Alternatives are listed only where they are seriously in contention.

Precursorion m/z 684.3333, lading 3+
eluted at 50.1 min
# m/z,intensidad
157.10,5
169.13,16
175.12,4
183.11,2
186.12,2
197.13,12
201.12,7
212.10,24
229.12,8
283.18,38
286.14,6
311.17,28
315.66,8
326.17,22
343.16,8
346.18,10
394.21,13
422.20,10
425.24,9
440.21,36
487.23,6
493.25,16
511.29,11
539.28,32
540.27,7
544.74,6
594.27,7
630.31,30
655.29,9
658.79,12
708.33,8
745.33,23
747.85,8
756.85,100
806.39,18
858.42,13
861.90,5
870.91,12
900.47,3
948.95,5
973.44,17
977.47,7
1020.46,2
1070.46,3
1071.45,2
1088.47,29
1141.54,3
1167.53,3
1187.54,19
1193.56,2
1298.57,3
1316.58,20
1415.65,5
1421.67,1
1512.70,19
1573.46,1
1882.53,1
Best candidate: PGGVEVPVEVDDIDHFGNR
Confidence in the match: very strong, 99%
Monoisotopic mass: 2049.9756 Da
Explained intensity: 95%
Bonds covered: 17 of 18
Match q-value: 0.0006
From protein: DNA-directed RNA polymerase subunit beta (rpoB, P60281)
Location: 349-367
Ions assigned: 175.12 [y1], 346.18 [y3], 493.25 [y4], 630.31 [y5], 315.66 [y5++], 745.33 [y6], 858.42 [y7], 973.44 [y8], 487.23 [y8++], 1088.47 [y9], 544.74 [y9++], 1187.54 [y10], 594.27 [y10++], 1316.58 [y11], 658.79 [y11++], 1415.65 [y12], 708.33 [y12++], 1512.70 [y13], 756.85 [y13++], 806.39 [y14++], 870.91 [y15++], 948.95 [y17++], 977.47 [y18++], 212.10 [b3], 311.17 [b4], 440.21 [b5], 539.28 [b6], 1193.56 [b12], 1421.67 [b14], 1070.46 [y9-H2O], 1071.45 [y9-NH3], 1298.57 [y11-H2O], 747.85 [y13-H2O++], 861.90 [y15-H2O++], 422.20 [b5-H2O], 283.18 [a4], 511.29 [a6], 157.10 [GV internal], 169.13 [VP-CO internal], 197.13 [VP internal], 201.12 [VE-CO internal], 229.12 [VE internal], 286.14 [GVE internal], 326.17 [EVP internal], 343.16 [GGVE internal], 425.24 [VEVP internal], 655.29 [PVEVDD internal]

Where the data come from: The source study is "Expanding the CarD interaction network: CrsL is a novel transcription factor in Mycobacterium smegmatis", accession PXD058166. Source organism: Mycolicibacterium smegmatis. The sample: material: cells; genotype: CarD-FLAG; treatment: anhydrotetracycline induction; dose: 1 ng/mL anhydrotetracycline; time: exponential phase (6 h); medium: Middlebrook 7H9 with 0.2% glycerol and 0.05% Tween 80; extract: anti-FLAG immunoprecipitation eluate. Digestion: trypsin. Instrument and fragmentation method: Orbitrap Fusion Lumos, HCD.